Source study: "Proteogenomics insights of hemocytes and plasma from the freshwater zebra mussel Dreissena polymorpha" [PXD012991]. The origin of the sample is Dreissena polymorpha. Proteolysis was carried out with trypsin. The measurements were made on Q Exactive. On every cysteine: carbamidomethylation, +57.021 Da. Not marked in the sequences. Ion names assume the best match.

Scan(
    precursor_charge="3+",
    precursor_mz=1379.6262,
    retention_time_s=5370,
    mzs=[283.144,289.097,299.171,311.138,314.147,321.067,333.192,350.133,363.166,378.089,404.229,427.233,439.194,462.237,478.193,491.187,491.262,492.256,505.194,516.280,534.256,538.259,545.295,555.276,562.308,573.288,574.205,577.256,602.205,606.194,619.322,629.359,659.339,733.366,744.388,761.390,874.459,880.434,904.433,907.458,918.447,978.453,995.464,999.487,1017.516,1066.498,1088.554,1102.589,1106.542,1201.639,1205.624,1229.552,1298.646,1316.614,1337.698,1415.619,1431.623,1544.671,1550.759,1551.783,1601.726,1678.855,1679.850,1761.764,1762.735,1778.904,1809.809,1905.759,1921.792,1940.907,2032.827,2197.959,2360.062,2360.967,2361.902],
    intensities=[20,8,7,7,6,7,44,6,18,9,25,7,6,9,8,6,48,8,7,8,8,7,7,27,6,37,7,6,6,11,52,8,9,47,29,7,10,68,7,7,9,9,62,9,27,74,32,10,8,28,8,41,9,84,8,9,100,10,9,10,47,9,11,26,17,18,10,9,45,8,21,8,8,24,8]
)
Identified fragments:
333.192 → y(2)
404.229 → y(3)
491.262 → y(4)
562.308 → y(5)
619.322 → y(6)
733.366 → y(7)
880.434 → y(8)
995.464 → y(9)
1066.498 → y(10)
1229.552 → y(11)
1316.614 → y(12)
1431.623 → y(13)
1544.671 → y(14)
1601.726 → y(15)
1761.764 → y(16)
1921.792 → y(17)
573.288 → b(5)
904.433 → b(8)
1017.516 → b(9)
1088.554 → b(10)
1201.639 → b(11)
1550.759 → b(14)
1678.855 → b(15)
2032.827 → y(18)-NH3
555.276 → b(5)-H2O
1298.646 → b(12)-H2O
545.295 → a(5)
283.144 → int YF-CO
289.097 → int QC
299.171 → int AQV
311.138 → int YF
321.067 → int CC
350.133 → int DYA
363.166 → int YAQ
378.089 → int CCG
462.237 → int YAQV
478.193 → int DYAQ
516.280 → int PFSLA
1679.850 → b(15) isotope
Best candidate: VDTKEPFSLALDYAQVYFQCCGIDSYADFNGASAWK (99%)
Share of listed intensity explained: 76% | Bond coverage: 23 of 35 | Protein match: Tetraspanin (DPMN_069621, A0A9D3Z1G9) | Neutral mass: 4135.857 Da | Order taken from the database: V1-E5, P6-S8, D12-A14, V16-Q19, W35-K36